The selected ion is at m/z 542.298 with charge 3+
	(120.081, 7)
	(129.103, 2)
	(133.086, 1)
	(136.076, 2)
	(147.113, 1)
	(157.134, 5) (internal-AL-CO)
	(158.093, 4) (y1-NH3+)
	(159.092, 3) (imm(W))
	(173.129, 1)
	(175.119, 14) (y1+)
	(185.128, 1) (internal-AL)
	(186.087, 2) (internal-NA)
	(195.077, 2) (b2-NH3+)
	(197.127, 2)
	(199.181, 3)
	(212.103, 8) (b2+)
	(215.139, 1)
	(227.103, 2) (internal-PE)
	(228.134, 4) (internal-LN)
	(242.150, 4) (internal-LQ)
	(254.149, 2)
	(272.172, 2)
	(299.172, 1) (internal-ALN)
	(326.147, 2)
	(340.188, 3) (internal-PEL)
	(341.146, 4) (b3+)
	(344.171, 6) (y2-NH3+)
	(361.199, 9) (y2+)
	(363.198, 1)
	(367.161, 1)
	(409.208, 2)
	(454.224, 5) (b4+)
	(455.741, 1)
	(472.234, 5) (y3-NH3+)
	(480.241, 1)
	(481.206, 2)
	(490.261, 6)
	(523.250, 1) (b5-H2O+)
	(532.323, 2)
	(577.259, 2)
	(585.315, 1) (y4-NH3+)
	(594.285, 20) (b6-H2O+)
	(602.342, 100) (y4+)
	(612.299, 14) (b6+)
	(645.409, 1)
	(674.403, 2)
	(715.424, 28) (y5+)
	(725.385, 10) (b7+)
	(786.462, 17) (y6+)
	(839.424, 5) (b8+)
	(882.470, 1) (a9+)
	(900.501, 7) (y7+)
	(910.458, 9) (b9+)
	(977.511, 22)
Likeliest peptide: NPELSALNAILQWR
Confidence: 98%
Calculated mass: 1623.8733 Da
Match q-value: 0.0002
Protein: Uncharacterized protein (Tb09.160.5670, Q38EI1)
Neutral mass: 1623.872 Da
Residues whose order the peaks leave open: N1-P2, S5-A6, L11-Q12

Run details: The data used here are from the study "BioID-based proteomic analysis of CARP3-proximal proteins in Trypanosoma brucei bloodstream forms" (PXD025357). Organism of origin: Trypanosoma brucei. Sample conditions: material: cells; time: bloodstream form. Digestion protease: trypsin. Recorded on Q Exactive. Peaks come from MaxQuant's processed lists, in which most multiply charged fragments are given as 1+.